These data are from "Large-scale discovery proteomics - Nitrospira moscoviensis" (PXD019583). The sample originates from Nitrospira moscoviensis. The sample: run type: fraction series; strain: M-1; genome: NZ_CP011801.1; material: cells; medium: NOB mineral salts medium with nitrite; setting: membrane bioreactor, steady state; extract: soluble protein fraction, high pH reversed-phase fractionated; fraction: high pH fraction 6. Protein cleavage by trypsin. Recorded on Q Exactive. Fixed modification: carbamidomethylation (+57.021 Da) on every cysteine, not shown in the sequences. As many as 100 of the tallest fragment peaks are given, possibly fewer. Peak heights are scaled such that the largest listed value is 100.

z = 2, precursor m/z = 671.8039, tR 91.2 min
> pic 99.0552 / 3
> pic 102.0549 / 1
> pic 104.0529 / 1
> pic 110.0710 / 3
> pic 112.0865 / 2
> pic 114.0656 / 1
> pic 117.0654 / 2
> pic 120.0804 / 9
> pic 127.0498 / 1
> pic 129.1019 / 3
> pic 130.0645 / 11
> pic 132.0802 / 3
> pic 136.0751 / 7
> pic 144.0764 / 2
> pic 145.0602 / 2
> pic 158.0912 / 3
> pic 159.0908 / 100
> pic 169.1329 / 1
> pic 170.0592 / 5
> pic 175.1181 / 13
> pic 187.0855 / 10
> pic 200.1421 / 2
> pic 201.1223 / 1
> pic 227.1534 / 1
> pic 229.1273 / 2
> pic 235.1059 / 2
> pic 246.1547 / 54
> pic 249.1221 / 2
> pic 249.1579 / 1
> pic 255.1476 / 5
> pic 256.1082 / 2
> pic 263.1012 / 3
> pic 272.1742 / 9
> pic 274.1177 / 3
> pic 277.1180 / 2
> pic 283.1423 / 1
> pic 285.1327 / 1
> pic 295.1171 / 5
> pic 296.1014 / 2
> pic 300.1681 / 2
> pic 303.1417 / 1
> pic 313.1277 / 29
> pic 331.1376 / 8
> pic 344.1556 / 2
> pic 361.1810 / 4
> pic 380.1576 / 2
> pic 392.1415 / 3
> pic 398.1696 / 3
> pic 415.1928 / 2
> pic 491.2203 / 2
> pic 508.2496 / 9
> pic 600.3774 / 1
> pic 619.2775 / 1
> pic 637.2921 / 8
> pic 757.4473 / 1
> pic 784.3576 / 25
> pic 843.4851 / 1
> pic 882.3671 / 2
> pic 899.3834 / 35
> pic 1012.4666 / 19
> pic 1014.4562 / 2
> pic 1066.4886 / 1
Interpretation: GSWLDFEFDAR [0.99]
Modifications: none
Calculated mass: 1341.5990 Da
Mass error: -4.3 ppm
Matched intensity: 81%
Backbone bonds with an ion: 9 of 10
Protein's organism: Nitrospira moscoviensis
Observed mass: 1341.593 Da
Stretches of unproven order: G1-S2
Peak labels:
mz,ion
175.1181,y(1)
246.1547,y(2)
361.1810,y(3)
508.2496,y(4)
637.2921,y(5)
784.3576,y(6)
899.3834,y(7)
1012.4666,y(8)
145.0602,b(2)
331.1376,b(3)
158.0912,y(1)-NH3
229.1273,y(2)-NH3
344.1556,y(3)-NH3
491.2203,y(4)-NH3
619.2775,y(5)-H2O
127.0498,b(2)-H2O
313.1277,b(3)-H2O
117.0654,a(2)
303.1417,a(3)
235.1059,internal DF-CO
249.1221,internal FE-CO
256.1082,internal SW-H2O
263.1012,internal DF
272.1742,internal WL-CO
274.1177,internal SW
277.1180,internal FE
300.1681,internal WL
392.1415,internal DFE
415.1928,internal WLD
102.0549,E immonium
112.0865,R-NH3 immonium
120.0804,F immonium
159.0908,W immonium